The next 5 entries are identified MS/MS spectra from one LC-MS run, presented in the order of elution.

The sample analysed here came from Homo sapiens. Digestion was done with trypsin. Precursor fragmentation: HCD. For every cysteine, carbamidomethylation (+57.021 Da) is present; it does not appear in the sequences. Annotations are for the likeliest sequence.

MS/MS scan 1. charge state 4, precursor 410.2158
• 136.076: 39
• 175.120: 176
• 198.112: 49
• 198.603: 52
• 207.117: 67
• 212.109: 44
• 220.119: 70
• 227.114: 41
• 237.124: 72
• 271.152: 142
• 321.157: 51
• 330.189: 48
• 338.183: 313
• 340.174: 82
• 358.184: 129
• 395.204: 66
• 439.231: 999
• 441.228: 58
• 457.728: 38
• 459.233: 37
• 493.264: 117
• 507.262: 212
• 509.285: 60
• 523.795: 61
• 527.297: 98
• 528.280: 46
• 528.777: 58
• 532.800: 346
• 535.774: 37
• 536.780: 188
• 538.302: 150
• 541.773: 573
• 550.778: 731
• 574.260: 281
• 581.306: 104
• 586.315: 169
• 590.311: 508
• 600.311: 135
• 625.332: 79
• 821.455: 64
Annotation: 439.231 (y3+), 550.778 (b10++), 541.773 (b10-H2O++), 590.311 (y10++), 532.800 (y9++), 338.183 (y2+), 574.260 (b5+), 507.262 (b9++), 175.120 (y1+), 538.302 (y4+), 271.152 (b2+), 600.311 (b11++), 358.184 (b3+), 581.306 (y10-H2O++), 340.174 (b3-H2O+), 625.332 (y5+), 220.119 (y3++), 821.455 (y7+), 523.795 (y9-H2O++), 321.157 (y2-NH3+), 330.189 (a3+), 136.076 (Imm-Y), 457.728 (b8++), 459.233 (b4+)
Match: RNSTDSRPVSVTYR
Estimated confidence: firm, 99%
Molecular formula: C67H112N24O24; Cleavages seen: 11 of 13; Neutral mass: 1636.834 Da; Order not fixed by the main ion series: R1-N2, S6-R7

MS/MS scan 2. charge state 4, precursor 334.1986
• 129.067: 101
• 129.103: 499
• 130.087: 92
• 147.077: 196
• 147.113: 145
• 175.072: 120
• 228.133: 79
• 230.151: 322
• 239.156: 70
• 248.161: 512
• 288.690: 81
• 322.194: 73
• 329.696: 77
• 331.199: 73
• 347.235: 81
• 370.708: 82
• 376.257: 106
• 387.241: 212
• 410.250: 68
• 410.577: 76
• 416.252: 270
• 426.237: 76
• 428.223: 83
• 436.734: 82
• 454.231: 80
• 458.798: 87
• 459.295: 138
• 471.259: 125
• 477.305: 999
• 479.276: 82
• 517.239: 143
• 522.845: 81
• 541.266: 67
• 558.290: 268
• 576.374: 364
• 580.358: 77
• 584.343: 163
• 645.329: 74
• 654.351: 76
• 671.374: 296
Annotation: 477.305 (y4+), 248.161 (y2+), 129.103 (y1-H2O+), 576.374 (y5+), 230.151 (y2-H2O+), 416.252 (y11+++), 387.241 (y10+++), 147.077 (a2+), 147.113 (y1+), 459.295 (y4-H2O+), 471.259 (DKLN internal), 175.072 (b2+), 376.257 (y3+), 130.087 (y1-NH3+), 458.798 (y8++), 288.690 (y5++), 522.845 (y9++), 580.358 (y10++), 329.696 (p-H2O++++), 645.329 (b6+), 331.199 (TKT internal), 239.156 (y4++)
Match: SSDKLNLVTKTK
Estimated confidence: firm, 99%
Molecular formula: C57H104N16O20; Cleavages seen: 10 of 11; Neutral mass: 1332.765 Da; Order not fixed by the main ion series: L5-N6

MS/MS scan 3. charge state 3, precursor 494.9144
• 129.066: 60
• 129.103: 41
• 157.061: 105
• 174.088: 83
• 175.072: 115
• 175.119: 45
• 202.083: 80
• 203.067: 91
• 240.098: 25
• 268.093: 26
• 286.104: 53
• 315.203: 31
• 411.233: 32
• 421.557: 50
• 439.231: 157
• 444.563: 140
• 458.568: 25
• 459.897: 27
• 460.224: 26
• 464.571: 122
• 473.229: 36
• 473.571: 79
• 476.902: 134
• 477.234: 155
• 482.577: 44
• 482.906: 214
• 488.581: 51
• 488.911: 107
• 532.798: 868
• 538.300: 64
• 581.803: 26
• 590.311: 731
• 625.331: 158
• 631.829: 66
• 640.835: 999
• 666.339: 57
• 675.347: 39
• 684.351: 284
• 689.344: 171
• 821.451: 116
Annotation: 640.835 (y11++), 532.798 (y9++), 590.311 (y10++), 684.351 (y12++), 625.331 (y5+), 439.231 (y3+), 821.451 (y7+), 175.072 (a2+), 488.911 (p-H2O+++), 203.067 (b2+), 631.829 (y11-H2O++), 538.300 (y4+), 286.104 (b3-H2O+), 175.119 (y1+), 675.347 (y12-H2O++), 411.233 (y7++), 581.803 (y10-NH3++)
Match: N(deam)STDSRPVSVTYR
Estimated confidence: firm, 98%
Molecular formula: C61H99N19O24; Cleavages seen: 9 of 12; Neutral mass: 1481.721 Da; Order not fixed by the main ion series: S5-R6, P7-V8, T11-Y12

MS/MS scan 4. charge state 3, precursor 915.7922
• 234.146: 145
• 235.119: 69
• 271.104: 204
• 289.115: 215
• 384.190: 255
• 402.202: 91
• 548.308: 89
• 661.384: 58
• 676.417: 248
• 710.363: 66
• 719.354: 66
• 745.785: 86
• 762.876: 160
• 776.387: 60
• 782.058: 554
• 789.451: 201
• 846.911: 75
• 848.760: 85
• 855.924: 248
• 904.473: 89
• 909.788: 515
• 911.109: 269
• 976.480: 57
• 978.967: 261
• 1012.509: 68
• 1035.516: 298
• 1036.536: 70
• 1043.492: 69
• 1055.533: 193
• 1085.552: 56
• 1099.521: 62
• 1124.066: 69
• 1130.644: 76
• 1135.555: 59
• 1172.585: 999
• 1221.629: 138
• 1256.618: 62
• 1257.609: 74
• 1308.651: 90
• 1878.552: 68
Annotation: 1172.585 (y25++), 909.788 (p-H2O+++), 1035.516 (y11+), 978.967 (b20++), 384.190 (b4-H2O+), 855.924 (b18++), 289.115 (b3+), 271.104 (b3-H2O+), 789.451 (y9+), 1055.533 (y23++), 762.876 (b16++), 234.146 (y2+), 1221.629 (y13+), 402.202 (b4+), 1308.651 (y14+), 904.473 (y10+), 548.308 (y6+), 848.760 (y27+++), 846.911 (b18-H2O++), 1124.066 (y24++), 235.119 (PH internal), 710.363 (b15-H2O++), 719.354 (b15++), 1256.618 (b27++), 1099.521 (b23++), 661.384 (y7+), 976.480 (y21++)
Match: SNSLPHSAVSNAGSKSSVMDGAIASGVSK
Estimated confidence: good, 90%
Molecular formula: C112H189N35O43S; Cleavages seen: 14 of 28; Neutral mass: 2744.355 Da; Order not fixed by the main ion series: S1-N2, S7-A8, V9-K15, S17-V18, G21-A22, A24-V27, S28-K29

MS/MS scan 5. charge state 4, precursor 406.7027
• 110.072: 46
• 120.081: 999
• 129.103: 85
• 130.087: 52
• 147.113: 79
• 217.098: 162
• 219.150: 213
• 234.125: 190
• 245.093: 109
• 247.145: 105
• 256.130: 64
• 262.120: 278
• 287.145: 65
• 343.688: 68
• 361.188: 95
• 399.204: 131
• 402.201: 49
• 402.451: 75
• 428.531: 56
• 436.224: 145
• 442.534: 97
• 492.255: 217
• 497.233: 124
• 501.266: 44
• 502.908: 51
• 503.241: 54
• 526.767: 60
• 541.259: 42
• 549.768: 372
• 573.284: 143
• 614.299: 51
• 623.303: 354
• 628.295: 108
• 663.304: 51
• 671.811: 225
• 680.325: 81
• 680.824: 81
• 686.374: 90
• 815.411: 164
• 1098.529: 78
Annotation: 120.081 (Imm-F), 549.768 (y10-H2O++), 623.303 (b11++), 262.120 (FN internal), 492.255 (y9-H2O++), 219.150 (a2+), 234.125 (FN-CO internal), 815.411 (y7+), 436.224 (y4+), 573.284 (y5+), 399.204 (y7-H2O++), 247.145 (b2+), 361.188 (b3+), 686.374 (y6+), 129.103 (y1-H2O+), 680.824 (y12-H2O++ M+1), 680.325 (y12-H2O++), 147.113 (y1+), 1098.529 (y10-H2O+), 402.451 (p-H2O++++ M+1), 343.688 (y6++), 287.145 (y5++), 130.087 (y1-NH3+), 614.299 (b11-H2O++), 402.201 (p-H2O++++), 110.072 (Imm-H)
Match: VFNFDSVELHGTMK
Estimated confidence: firm, 99%
Molecular formula: C73H110N18O22S; Cleavages seen: 8 of 13; Neutral mass: 1622.782 Da; Order not fixed by the main ion series: V1-F2, F4-V7, T12-M13